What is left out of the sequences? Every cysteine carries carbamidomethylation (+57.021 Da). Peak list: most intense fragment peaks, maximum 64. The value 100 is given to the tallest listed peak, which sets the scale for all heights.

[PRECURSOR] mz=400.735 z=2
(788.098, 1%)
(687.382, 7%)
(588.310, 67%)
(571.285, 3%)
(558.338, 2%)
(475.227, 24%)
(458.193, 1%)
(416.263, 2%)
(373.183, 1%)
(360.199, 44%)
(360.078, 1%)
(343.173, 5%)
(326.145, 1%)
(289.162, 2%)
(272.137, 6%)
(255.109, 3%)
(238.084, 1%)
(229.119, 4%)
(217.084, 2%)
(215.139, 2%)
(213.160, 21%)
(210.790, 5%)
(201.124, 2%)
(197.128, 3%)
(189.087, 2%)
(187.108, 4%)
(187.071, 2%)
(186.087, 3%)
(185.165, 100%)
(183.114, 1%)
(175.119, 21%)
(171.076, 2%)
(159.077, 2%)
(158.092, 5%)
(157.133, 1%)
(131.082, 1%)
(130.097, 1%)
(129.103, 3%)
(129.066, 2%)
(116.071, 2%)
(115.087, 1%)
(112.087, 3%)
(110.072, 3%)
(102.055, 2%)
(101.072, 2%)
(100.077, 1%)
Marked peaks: immonium R-NH3 at 112.09, y1-NH3 at 158.09, int(DA-CO) at 159.08, y1 at 175.12, a2 at 185.17, int(AN) at 186.09, int(DA) at 187.07, int(LD-CO) at 201.12, b2 at 213.16, int(LD) at 229.12, y2-NH3 at 272.14, y2 at 289.16, y3-NH3 at 343.17, y3 at 360.20, y4 at 475.23, y5-NH3 at 571.29, y5 at 588.31, y6 at 687.38
Peptide: LVLDANR (0.99)
Modified residues: none | Elemental formula: C34H61N11O11 | Monoisotopic mass: 799.4552 Da | Matched intensity: 85% | Bond coverage: 6 of 6 | Residues whose order the peaks leave open: none

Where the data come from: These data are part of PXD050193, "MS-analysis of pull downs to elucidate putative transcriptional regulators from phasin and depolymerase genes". Derived from Cupriavidus necator H16. Conditions of this sample: strain: Re2058/pCB113 (derived from H16); material: promoter pull-down eluate from crude protein extract; medium: mineral salts medium with canola oil and urea; treatment: promoter DNA pull-down. Proteolytic enzyme: trypsin. Measured on Q Exactive HF. Multiply charged fragments may be listed at their singly charged m/z, since the data were charge-deconvoluted.